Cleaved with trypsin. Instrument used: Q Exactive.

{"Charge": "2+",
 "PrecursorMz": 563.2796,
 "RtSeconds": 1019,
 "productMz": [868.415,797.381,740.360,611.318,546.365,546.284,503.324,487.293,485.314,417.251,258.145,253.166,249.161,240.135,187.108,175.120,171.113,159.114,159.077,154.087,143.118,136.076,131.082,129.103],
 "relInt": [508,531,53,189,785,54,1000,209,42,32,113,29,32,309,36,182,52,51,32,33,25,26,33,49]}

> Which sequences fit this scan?
ASVAGETYTAR (confident)

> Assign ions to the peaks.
{"a2": 131.08, "imm(Y)": 136.08, "VA-CO internal": 143.12, "b2": 159.08, "SV-CO internal": 159.11, "VA internal": 171.11, "y1": 175.12, "SV internal": 187.11, "b3-H2O": 240.14, "b3": 258.15, "y5": 611.32, "y6": 740.36, "y7": 797.38, "y8": 868.42}

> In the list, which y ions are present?
y1, y5, y6, y7 and y8.

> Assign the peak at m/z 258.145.
For m/z 258.145, the assignment is b3: the first 3 residues (ASV), charge 1+.

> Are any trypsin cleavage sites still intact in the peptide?
The peptide contains none.

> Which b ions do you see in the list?
b2 and b3.